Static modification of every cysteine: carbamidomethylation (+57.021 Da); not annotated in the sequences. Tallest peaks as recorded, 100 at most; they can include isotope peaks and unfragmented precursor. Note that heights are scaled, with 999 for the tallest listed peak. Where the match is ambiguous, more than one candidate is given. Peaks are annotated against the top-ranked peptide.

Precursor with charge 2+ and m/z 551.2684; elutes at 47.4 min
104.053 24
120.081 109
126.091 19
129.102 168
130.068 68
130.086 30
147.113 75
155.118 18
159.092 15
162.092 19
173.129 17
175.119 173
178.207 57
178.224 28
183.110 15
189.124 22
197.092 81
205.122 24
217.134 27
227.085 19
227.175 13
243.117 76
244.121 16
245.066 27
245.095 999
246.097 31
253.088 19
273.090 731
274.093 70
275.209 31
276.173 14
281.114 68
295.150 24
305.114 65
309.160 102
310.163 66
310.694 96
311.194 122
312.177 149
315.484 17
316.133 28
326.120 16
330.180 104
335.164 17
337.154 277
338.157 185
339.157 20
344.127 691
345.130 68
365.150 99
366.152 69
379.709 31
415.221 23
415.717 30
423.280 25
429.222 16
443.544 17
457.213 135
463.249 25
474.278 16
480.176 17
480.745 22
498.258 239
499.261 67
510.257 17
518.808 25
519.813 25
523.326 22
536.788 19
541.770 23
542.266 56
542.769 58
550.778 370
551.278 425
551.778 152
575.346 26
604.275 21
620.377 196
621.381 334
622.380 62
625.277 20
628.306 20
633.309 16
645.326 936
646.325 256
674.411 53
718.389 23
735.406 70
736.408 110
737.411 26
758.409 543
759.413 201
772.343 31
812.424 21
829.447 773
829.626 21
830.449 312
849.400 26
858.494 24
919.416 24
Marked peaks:
- 104.053: imm(M)
- 120.081: imm(F)
- 159.092: imm(W)
- 175.119: y1
- 245.095: a2
- 246.097: a2 M+1
- 273.090: b2
- 274.093: b2 M+1
- 295.150: y2-NH3
- 312.177: y2
- 316.133: a3
- 326.120: b3-H2O
- 344.127: b3
- 345.130: b3 M+1
- 379.709: y5²⁺
- 457.213: b4
- 480.745: y7²⁺
- 498.258: y3
- 499.261: y3 M+1
- 542.266: prec-H2O²⁺
- 542.769: prec-H2O²⁺ M+1
- 604.275: b5
- 645.326: y4
- 646.325: y4 M+1
- 758.409: y5
- 759.413: y5 M+1
- 772.343: b6-H2O
- 812.424: y6-NH3
- 829.447: y6
- 830.449: y6 M+1
Best match: (+26.02)-DMAIFWHR [probable]
PTMs: an acetaldehyde adduct on the N-terminus
Precursor error: -0.3 ppm
Share of listed intensity explained: 60%
Backbone bonds with an ion: 7 of 7
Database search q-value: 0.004
Measured neutral mass: 1100.522 Da

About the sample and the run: Recorded for this sample: run type: standard; material: synthetic tryptic peptide pool. These are HCD spectra acquired on Orbitrap Fusion ETD. Origin: chemical peptide synthesis.